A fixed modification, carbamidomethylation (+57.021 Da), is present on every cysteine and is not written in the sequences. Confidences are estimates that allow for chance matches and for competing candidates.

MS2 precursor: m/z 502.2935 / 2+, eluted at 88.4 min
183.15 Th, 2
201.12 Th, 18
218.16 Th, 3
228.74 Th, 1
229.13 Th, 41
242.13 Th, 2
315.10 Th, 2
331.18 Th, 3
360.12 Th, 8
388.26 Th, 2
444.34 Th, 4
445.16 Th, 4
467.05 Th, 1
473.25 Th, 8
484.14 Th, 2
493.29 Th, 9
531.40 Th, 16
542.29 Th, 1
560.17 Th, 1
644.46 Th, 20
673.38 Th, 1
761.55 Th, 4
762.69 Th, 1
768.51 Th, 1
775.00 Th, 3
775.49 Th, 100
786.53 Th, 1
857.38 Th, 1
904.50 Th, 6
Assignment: VEMLSILAK
Confidence: 99%
Mods: none
Share of listed intensity explained: 91%
Species: Prymnesium parvum
Observed mass: 1002.572 Da
Residues the ladder does not order: A8-K9
Labelled peaks:
201.12	a2 or y2-NH3
218.16	y2
229.13	b2
331.18	y3
360.12	b3
388.26	y7++
444.34	y4
445.16	a4
473.25	b4
493.29	prec-H2O++
531.40	y5
542.29	b5-H2O
644.46	y6
673.38	b6
775.49	y7
904.50	y8

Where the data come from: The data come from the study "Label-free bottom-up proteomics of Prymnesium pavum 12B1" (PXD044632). Biological source: Prymnesium parvum. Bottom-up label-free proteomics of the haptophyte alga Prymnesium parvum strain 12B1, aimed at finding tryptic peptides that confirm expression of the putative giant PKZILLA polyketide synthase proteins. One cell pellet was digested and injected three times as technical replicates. The sample: strain: 12B1; material: lyophilized cell pellet; extract: tryptic peptides (urea/SDS lysate). The peptides come from proteins digested with trypsin. Tandem mass spectra were obtained on Orbitrap Fusion by means of CID fragmentation. Low-resolution MS/MS; allow 0.5 m/z on fragment masses.